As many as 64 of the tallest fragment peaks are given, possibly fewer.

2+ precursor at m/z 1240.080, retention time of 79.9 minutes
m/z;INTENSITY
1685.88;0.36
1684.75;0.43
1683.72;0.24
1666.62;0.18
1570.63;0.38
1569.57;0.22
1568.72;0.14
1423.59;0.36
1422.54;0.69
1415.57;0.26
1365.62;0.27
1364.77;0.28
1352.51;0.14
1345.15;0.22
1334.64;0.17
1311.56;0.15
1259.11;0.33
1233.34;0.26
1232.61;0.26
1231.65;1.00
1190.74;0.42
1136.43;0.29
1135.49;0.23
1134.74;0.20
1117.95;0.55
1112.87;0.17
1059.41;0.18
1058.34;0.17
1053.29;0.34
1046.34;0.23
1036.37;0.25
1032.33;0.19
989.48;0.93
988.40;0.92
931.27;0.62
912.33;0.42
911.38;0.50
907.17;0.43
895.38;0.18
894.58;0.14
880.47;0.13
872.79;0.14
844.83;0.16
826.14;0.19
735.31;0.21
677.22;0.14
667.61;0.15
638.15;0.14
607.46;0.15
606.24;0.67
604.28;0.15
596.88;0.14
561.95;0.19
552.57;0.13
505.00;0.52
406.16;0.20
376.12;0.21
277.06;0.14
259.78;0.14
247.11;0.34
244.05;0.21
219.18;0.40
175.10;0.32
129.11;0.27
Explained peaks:
y1	175.10
y5	606.24
y6	735.31
y8	931.27
y9	988.40
y10	1135.49
y12	1364.77
y14	1568.72
y15	1683.72
y20²⁺	1190.74
b2	247.11
b3	376.12
b4	505.00
b7	911.38
b8	1058.34
y15-NH3	1666.62
a2	219.18
y12 13C	1365.62
Leading candidate: VFEEYKDFGTQFGPVECLNTR
Confidence: 99%
Modified residues: none
Elemental formula: C112H163N27O35S
Calculated mass: 2478.1526 Da
Explained intensity: 35%
Bonds covered: 14 of 20
Source protein: Pyruvate carboxylase (pc.L, A0A974D4L2)
Position in protein: 1015-1035
Organism: Xenopus laevis
Neutral mass: 2478.145 Da

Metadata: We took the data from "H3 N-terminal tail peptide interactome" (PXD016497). Species sampled: Xenopus laevis. Enzyme used for proteolysis: trypsin. Run on Orbitrap Fusion, fragmented with HCD. MS2 resolution: low (0.5 m/z tolerance).